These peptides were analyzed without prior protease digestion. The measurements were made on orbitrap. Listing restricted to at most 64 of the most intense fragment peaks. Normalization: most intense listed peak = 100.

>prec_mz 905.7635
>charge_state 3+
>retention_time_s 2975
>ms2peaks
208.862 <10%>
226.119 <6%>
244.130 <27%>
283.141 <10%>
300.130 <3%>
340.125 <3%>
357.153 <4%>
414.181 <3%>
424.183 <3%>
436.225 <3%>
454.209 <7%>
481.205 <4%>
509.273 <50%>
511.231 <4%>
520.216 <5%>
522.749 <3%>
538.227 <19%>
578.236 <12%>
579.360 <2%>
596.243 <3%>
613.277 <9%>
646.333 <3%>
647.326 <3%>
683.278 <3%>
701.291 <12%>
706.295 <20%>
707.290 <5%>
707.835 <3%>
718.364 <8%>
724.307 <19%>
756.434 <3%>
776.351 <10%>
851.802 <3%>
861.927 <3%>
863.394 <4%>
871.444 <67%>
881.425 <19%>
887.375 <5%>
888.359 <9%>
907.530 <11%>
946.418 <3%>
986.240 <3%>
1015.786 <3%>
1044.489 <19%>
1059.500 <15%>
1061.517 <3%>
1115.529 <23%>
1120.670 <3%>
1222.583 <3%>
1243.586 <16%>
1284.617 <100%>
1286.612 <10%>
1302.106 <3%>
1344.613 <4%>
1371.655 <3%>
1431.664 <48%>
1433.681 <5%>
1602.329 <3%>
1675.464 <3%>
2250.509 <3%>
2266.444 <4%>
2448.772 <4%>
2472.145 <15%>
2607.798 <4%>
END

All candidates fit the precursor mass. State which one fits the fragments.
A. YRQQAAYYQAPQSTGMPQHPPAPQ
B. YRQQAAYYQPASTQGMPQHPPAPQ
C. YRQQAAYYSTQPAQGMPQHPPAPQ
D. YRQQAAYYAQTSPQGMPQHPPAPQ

D

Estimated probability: 0.99
Peak labels: y12 = 1284.62 | y8 = 871.44 | y5 = 509.27 | b12 = 1431.66 | y2 = 244.13 | b9 = 1115.53 | b7 = 881.43 | b8 = 1044.49 | b10 = 1243.59 | y10 = 1059.50 | b22 = 2472.15 | int PQG = 283.14 | b6 = 718.36 | y2-18 = 226.12 | int PQGMP = 511.23 | int PQGM = 414.18 | y13 = 1371.66 | y6 = 646.33 | y8^2+ = 436.23 | b5 = 647.33 | b8^2+ = 522.75